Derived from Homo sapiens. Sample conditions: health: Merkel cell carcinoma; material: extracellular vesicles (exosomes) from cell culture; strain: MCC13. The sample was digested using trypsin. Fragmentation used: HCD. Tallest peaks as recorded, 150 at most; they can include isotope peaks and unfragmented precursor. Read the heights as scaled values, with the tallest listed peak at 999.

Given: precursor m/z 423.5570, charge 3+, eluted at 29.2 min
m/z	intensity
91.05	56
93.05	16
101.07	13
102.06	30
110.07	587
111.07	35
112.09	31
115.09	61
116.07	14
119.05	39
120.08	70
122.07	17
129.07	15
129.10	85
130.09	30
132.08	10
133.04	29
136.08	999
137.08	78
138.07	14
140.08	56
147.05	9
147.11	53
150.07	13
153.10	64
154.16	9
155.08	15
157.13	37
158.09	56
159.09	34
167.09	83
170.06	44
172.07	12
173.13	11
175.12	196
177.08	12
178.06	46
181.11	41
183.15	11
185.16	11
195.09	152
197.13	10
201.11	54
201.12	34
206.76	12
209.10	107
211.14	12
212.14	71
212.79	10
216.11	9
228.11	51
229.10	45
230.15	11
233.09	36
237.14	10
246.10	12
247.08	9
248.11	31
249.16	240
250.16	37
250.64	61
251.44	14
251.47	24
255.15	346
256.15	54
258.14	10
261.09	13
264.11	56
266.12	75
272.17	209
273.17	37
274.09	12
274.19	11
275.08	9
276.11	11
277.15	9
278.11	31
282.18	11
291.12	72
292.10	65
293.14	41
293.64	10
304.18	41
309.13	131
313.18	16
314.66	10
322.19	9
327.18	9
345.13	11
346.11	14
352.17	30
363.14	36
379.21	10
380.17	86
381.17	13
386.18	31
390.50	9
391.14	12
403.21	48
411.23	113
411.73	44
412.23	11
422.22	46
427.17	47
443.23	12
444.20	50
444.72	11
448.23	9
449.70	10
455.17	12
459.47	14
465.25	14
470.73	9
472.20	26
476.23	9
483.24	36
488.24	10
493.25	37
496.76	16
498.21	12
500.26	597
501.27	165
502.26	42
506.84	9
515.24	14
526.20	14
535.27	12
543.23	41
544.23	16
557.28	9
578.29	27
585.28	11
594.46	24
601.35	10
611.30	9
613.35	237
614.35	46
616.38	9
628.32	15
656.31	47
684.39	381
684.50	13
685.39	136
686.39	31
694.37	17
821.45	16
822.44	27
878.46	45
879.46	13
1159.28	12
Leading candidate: LYNGHALPMPR
Assignment confidence: confident, 99%
Lower-ranked matches: none
Chemical formula: C57H89N17O14S | Precursor mass error: -0.3 ppm | Cleavages seen: 10 of 10 | Source protein: Peroxidasin homolog (PXDN, Q92626) | Protein's organism: Homo sapiens | Observed mass: 1267.649 Da
Annotated peaks:
110.07  H immonium
111.07  H immonium 13C
112.09  R-NH3 immonium
136.08  Y immonium
137.08  Y immonium 13C
158.09  y1-NH3
167.09  int(GH-CO)
172.07  int(NG)
175.12  y1
181.11  int(HA-CO)
183.15  int(LP-CO)
195.09  int(GH)
201.11  int(PM-CO)
209.10  int(HA)
211.14  int(LP)
229.10  int(PM)
249.16  a2
250.16  a2 13C
250.64  y4^2
255.15  y2-NH3
256.15  y2-NH3 13C
266.12  int(GHA)
272.17  y2
273.17  y2 13C
277.15  b2
278.11  int(YN)
282.18  int(ALP)
293.14  b5^2
293.64  b5^2 13C
309.13  int(NGH)
322.19  int(HAL)
379.21  int(GHAL)
380.17  int(NGHA)
381.17  int(NGHA) 13C
386.18  y3-NH3
403.21  y3
411.23  y7^2
411.73  y7^2 13C
412.23  y7^2 13C2
472.20  int(YNGH)
483.24  y4-NH3
488.24  y9-NH3^2
496.76  y9^2
500.26  y4
501.27  y4 13C
557.28  a5
578.29  y10^2
585.28  b5
613.35  y5
614.35  y5 13C
628.32  a6
656.31  b6
684.39  y6
685.39  y6 13C
686.39  y6 13C2
821.45  y7
878.46  y8
879.46  y8 13C